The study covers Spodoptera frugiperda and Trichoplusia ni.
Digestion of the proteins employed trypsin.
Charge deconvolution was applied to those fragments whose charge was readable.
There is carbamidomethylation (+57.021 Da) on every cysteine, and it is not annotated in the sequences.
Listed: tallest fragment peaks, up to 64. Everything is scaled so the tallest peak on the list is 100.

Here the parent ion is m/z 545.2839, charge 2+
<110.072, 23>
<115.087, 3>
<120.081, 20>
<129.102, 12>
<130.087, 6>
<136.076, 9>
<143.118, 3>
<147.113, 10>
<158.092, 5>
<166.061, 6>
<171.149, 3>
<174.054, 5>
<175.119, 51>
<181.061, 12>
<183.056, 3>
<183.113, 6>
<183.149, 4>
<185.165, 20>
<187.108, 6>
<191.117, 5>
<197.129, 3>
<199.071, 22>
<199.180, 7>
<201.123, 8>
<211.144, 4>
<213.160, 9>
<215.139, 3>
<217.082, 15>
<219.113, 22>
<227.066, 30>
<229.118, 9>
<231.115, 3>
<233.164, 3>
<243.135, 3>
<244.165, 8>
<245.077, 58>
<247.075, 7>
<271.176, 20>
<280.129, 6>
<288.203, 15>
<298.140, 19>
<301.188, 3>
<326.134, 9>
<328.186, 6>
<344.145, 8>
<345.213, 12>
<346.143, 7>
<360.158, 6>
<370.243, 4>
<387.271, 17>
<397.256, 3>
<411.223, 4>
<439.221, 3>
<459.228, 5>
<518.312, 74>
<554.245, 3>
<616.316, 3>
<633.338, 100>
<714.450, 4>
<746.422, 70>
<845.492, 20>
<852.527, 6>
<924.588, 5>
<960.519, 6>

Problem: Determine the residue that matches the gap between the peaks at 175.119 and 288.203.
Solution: They sit 113.084 apart, and that matches leucine or isoleucine (L/I) (residue mass 113.084).

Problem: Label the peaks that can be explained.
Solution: 175.119 -> y(1) +R, 288.203 -> y(2) +I, 387.271 -> y(3) +V, 518.312 -> y(4) +M, 633.338 -> y(5) +D, 746.422 -> y(6) +L, 845.492 -> y(7) +V, 960.519 -> y(8) +D, 245.077 -> b(2) +ED, 344.145 -> b(3) +V, 158.092 -> y(1)-NH3, 271.176 -> y(2)-NH3, 370.243 -> y(3)-NH3, 616.316 -> y(5)-NH3, 227.066 -> b(2)-H2O, 326.134 -> b(3)-H2O, 439.221 -> b(4)-H2O, 554.245 -> b(5)-H2O, 217.082 -> a(2), 185.165 -> int VL-CO, 201.123 -> int LD-CO, 213.160 -> int VL, 229.118 -> int LD, 231.115 -> int MV, 247.075 -> int DM, 328.186 -> int DVL, 346.143 -> int DMV, 360.158 -> int LDM, 459.228 -> int VLDM

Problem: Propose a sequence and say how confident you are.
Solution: EDVLDMVIR
Assignment confidence: near certain, 99%